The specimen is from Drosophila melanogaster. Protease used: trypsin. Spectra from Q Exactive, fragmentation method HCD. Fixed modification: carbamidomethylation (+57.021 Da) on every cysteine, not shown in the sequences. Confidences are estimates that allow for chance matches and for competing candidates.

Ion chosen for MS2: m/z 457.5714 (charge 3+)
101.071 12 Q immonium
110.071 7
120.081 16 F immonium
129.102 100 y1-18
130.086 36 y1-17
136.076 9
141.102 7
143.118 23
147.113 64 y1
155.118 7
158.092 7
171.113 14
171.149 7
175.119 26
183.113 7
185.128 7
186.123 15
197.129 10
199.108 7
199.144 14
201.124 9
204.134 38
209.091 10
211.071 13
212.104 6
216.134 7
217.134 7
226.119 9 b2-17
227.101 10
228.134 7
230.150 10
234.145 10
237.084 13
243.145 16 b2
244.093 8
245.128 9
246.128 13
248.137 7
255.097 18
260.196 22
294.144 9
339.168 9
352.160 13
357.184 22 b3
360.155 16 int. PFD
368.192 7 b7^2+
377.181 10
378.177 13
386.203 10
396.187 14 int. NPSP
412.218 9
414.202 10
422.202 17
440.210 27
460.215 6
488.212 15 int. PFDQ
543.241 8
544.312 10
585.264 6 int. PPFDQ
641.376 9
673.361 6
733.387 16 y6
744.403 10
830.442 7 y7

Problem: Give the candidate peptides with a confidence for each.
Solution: NKNPSPPFDQVK [confident, 99%]

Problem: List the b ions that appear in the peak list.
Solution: b2, b3 and b7.

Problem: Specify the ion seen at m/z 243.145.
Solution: m/z 243.145 is due to b2, that is, the first 2 residues (NK), charge 1+.